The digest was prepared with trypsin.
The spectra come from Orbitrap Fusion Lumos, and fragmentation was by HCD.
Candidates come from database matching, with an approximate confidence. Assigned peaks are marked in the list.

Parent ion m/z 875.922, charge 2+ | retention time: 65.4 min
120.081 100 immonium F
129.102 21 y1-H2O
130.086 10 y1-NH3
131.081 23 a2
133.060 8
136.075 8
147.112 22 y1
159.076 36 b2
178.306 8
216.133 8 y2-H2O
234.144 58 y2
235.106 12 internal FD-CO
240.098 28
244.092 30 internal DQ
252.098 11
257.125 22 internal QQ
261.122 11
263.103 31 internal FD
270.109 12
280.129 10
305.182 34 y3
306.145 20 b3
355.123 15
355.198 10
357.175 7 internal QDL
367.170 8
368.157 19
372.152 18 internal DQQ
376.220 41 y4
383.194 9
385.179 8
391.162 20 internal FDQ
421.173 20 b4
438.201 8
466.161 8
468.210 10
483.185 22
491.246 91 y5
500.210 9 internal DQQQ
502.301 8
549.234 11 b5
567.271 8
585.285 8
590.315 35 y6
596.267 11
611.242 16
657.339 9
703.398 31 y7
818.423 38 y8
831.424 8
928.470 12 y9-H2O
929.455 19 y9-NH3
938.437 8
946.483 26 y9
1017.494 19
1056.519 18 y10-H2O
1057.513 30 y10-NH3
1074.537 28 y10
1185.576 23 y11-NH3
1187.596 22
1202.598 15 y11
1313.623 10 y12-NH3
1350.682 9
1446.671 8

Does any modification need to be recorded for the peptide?
No, nothing to report.

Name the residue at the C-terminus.
K, that is, lysine.

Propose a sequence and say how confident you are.
SAFDQQQQDLVDAASK
Assignment confidence: fairly confident
Also possible: none close